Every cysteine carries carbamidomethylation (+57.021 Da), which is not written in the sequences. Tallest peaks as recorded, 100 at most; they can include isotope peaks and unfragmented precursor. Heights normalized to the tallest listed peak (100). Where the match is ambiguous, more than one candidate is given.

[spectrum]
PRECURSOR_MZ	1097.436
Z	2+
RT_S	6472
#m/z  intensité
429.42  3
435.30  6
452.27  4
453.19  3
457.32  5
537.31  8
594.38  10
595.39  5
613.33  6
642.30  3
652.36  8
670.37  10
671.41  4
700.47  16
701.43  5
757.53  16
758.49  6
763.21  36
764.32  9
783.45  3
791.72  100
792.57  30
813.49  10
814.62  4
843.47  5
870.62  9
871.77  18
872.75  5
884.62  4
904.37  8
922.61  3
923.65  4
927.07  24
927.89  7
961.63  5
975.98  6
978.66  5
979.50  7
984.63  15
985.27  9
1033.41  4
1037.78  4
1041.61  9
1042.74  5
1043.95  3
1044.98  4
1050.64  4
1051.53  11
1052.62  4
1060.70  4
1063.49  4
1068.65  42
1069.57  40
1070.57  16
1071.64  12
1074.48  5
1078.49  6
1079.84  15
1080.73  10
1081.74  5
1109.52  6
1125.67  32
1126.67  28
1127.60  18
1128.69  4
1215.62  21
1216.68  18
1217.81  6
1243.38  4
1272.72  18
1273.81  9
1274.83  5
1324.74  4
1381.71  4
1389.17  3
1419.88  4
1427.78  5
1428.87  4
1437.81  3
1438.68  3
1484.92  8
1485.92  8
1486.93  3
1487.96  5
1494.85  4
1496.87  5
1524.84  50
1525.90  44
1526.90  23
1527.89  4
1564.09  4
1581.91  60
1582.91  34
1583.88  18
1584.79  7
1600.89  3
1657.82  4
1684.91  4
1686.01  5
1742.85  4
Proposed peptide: none found

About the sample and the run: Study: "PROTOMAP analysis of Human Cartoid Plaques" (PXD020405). In terms of species, the sample is from Homo sapiens. Sample details: material: carotid atherosclerotic plaque tissue; clinical group: carotid atherosclerosis; method: SDS-PAGE in-gel tryptic digest, label-free LC-MS/MS; fraction: gel band 9. Protein digestion was performed with trypsin. The fragments were produced by CID. The fragment scans are low resolution (about ±0.5 m/z).